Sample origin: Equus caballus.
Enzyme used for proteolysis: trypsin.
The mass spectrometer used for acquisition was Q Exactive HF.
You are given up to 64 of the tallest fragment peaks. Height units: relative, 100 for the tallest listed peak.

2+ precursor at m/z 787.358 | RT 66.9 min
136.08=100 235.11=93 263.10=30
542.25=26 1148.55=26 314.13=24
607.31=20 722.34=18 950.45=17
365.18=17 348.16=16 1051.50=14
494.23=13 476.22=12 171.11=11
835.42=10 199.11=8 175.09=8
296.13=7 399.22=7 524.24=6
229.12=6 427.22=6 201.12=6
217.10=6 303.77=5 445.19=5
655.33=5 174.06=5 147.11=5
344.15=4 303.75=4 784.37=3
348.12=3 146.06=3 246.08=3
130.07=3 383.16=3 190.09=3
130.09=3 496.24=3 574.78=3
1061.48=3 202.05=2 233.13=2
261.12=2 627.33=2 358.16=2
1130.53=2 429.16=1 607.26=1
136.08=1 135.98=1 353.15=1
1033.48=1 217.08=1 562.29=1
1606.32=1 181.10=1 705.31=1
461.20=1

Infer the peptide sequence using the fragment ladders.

The precursor at m/z 787.358, charge 2+, has a neutral mass of 1572.701 Da.

y ladder (C-terminus first), start = water + proton (19.018):
y1 147.11: +128.09 = K
y 365.18: +218.07 = a mass that would fit A + M(+15.99), or M + S
y 494.23: +129.05 = E
y 607.31: +113.08 = L/I
y 722.34: +115.03 = D
y 835.42: +113.08 = L/I
y 950.45: +115.03 = D
y 1051.50: +101.05 = T
y 1148.55: +97.05 = P
From: last y ion; to: whole peptide (MH+); difference: 425.16 = an unresolved gap

Reading, N- to C-terminus: <425.16>PTDLDLE<218.07>K (unresolved stretches are given as masses). I and L are not distinguished.

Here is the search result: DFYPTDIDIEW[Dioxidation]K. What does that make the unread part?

The gap of 425.16 is DFY, calculated 425.159.
The gap of 218.07 is W[Dioxidation], calculated 218.069.
Total: 1572.698 Da calculated, 1572.701 Da from the precursor.

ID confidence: fairly high
Fragment ions:
147.11: y1
365.18: y2
494.23: y3
607.31: y4
722.34: y5
835.42: y6
950.45: y7
1051.50: y8
1148.55: y9
574.78: y9²⁺
263.10: b2
130.09: y1-NH3
348.16: y2-NH3
476.22: y3-H2O
705.31: y5-NH3
1033.48: y8-H2O
1130.53: y9-H2O
235.11: a2
171.11: int(PT-CO)
181.10: int(PT-H2O)
199.11: int(PT)
201.12: int(DI-CO)
217.08: int(TD)
229.12: int(DI)
233.13: int(YP-CO)
261.12: int(YP)
296.13: int(PTD-H2O)
314.13: int(PTD)
344.15: int(DID)
348.12: int(EW[Dioxidation])
358.16: int(DIE)
427.22: int(PTDI)
445.19: int(TDID)
542.25: int(PTDID)
655.33: int(PTDIDI)
136.08: Y immonium